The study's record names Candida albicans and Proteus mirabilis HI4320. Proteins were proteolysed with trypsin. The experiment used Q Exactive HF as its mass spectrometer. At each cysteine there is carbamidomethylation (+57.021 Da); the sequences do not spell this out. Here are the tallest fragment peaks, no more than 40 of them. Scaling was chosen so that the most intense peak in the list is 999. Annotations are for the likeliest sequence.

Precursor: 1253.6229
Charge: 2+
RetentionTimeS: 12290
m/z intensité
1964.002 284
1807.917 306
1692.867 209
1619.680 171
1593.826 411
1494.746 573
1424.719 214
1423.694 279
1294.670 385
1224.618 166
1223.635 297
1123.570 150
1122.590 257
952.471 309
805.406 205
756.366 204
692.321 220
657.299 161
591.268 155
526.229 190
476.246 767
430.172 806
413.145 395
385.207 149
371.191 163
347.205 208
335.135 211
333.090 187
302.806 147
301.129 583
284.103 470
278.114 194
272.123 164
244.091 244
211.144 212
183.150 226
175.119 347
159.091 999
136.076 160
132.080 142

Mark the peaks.
175.119 is y1 | 347.205 is y3 | 476.246 is y4 | 591.268 is y5 | 692.321 is y6 | 805.406 is y7 | 952.471 is y8 | 1122.590 is y10 | 1223.635 is y11 | 1294.670 is y12 | 1423.694 is y13 | 1494.746 is y14 | 1593.826 is y15 | 1692.867 is y16 | 1807.917 is y17 | 1964.002 is y19 | 301.129 is b2 | 430.172 is b3 | 284.103 is b2-NH3 | 413.145 is b3-NH3 | 526.229 is b4-NH3 | 244.091 is int(NE) | 272.123 is int(GVD) | 371.191 is int(GVDV) | 385.207 is int(IGVD) | 159.091 is immonium W

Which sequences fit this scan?
WNEIGVDVVAEATGLFLTDETAR [99%]

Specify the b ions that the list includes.
b2 and b3.

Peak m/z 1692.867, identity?
m/z 1692.867 is labelled y16, which refers to the last 16 residues (VVAEATGLFLTDETAR), charge 1+.

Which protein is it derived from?
Glyceraldehyde-3-phosphate dehydrogenase (gapA, B4EXT7, Proteus mirabilis), residues 85 to 107.

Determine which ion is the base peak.
For m/z 159.091, the assignment is immonium W: the immonium ion of tryptophan.